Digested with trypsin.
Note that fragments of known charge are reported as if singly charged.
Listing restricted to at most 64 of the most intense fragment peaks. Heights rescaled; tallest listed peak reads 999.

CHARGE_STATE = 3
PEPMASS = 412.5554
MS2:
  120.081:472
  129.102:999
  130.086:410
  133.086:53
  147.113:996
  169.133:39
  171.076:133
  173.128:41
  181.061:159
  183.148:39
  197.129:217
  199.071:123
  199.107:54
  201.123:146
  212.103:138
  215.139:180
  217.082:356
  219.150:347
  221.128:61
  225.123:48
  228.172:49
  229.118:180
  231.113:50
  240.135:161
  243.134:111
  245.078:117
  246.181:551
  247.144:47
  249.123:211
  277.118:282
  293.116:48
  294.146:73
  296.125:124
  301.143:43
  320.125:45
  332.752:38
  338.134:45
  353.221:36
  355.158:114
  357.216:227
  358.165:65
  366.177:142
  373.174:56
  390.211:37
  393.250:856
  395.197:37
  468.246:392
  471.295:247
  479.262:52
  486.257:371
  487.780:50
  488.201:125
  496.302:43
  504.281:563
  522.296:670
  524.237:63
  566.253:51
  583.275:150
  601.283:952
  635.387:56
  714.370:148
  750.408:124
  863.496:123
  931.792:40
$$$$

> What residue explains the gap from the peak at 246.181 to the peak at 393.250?
Observed difference: 147.069. Matching residue: phenylalanine (F). Residue mass: 147.068.

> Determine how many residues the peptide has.
It contains 10 residues.

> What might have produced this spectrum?
DEKLDLEFVK
Estimated probability: 0.99
Other possibilities: none

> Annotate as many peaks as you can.
ion	m/z
y1-H2O	129.102
y1	147.113
b5	601.283
y3	393.250
y4	522.296
y4-H2O	504.281
y2	246.181
immonium F	120.081
y1-NH3	130.086
b4-H2O	468.246
b4	486.257
a2	217.082
internal FV-CO	219.150
internal EF	277.118
internal KLD	357.216
y3^2	197.129
internal EF-CO	249.123
internal LD	229.118
internal LE-CO	215.139
b5-H2O	583.275
b6	714.370
internal LD-CO	201.123
y6	750.408
y7	863.496
b2	245.078
b3-H2O	355.158
internal LE	243.134
internal DLE	358.165
y5	635.387
b3	373.174
y8-NH3^2	487.780
y2-H2O	228.172
internal LE-H2O	225.123
internal FV	247.144
b5^2	301.143
y8^2	496.302

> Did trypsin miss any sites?
No cut occurred after K3, so the count is 1.

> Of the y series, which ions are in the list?
y1, y2, y3, y4, y5, y6, y7 and y8.

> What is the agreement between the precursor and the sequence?
The deviation from the calculated m/z of 412.5554 is -0.1 ppm.